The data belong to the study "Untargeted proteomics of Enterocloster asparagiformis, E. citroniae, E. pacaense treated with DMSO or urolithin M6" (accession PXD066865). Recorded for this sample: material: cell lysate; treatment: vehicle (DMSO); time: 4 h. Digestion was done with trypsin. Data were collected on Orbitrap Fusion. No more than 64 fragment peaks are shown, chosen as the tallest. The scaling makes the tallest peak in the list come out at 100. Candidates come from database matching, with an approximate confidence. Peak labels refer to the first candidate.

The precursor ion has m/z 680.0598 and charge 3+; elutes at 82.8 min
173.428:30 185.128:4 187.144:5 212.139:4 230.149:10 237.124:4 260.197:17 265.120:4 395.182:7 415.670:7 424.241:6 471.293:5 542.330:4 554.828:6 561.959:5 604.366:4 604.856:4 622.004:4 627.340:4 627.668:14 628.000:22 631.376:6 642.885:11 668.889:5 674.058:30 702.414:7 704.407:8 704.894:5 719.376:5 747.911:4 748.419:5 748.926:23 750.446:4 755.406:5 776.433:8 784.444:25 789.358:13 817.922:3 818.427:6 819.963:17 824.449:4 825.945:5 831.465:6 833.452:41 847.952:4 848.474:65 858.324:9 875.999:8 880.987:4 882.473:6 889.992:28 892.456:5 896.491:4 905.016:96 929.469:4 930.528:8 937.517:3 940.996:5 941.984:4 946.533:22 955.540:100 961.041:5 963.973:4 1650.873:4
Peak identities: y3++ = 187.14 | b2-H2O = 212.14 | b2 = 230.15 | y2 = 260.20 | b5 = 471.29 | b6 = 542.33 | b11++ = 554.83 | b12++ = 604.37 | y6 = 631.38 | y12++ = 642.89 | b13++ = 668.89 | p-H2O+++ = 674.06 | y7 = 702.41 | b14++ = 704.41 | b15++ = 747.91 | b15++ 13C = 748.42 | y14++ = 748.93 | b16++ = 776.43 | y15++ = 784.44 | y16++ = 819.96 | b17-H2O++ = 824.45 | y8 = 831.47 | b17++ = 833.45 | y17++ = 848.47 | b18-H2O++ = 880.99 | b18++ = 889.99 | y18++ = 905.02 | y9 = 930.53 | b19++ = 946.53 | y19++ = 955.54
Best match: KTLGAAPDRVVVEASGNIIK
Match probability: 99%
Molecular formula: C89H156N26O28 | Precursor mass error: -0.3 ppm | Share of listed intensity explained: 72% | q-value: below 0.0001 | Source protein: UPF0597 protein ABID13_002835 (ABID13_002835, A0A3E2VS49) | Protein positions: 40-59 | Protein's organism: Enterocloster citroniae | Observed mass: 2037.158 Da | Order not shown by the fragments: P7-D8, R9-V11